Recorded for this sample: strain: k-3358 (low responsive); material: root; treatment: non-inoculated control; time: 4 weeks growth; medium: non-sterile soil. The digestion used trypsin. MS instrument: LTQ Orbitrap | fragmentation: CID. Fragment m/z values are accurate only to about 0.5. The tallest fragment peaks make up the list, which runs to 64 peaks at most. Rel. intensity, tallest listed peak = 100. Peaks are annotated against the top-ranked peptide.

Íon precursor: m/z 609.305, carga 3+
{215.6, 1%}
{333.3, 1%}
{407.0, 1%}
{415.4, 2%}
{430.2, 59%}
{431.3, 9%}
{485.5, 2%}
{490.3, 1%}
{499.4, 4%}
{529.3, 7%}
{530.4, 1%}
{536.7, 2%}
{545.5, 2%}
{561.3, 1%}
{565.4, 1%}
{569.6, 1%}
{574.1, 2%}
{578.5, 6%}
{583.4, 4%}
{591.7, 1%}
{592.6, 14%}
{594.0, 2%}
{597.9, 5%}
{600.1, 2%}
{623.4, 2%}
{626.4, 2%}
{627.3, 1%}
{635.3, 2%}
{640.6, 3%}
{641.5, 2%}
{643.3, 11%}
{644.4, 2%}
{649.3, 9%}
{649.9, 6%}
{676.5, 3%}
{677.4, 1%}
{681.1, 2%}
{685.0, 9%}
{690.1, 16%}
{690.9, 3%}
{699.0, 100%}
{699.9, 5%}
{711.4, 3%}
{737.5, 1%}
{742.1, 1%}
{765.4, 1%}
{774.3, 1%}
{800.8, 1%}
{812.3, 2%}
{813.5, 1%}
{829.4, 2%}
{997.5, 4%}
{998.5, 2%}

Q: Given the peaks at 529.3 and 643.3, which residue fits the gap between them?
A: The two peaks differ by 114.0; this matches asparagine (N), residue mass 114.0.

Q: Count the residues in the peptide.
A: The peptide has 17 residues.

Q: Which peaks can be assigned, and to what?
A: y(7)^2 (415.4); y(4) (430.2); y(4) M+1 (431.3); b(10)^2 (499.4); y(5) (529.3); y(5) M+1 (530.4); b(11)-H2O^2 (583.4); b(11)^2 (592.6); b(6) (623.4); y(6) (643.3); y(6) M+1 (644.4); b(12)^2 (649.3); b(13)-H2O^2 or b(13)-NH3^2 (690.1); b(13)^2 (699.0); y(7) (829.4); b(10) (997.5); b(10) M+1 (998.5)

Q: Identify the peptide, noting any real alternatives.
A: {"DSVHAIGGPYWNVPTGR": 0.99}

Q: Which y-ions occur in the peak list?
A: y4, y5, y6 and y7.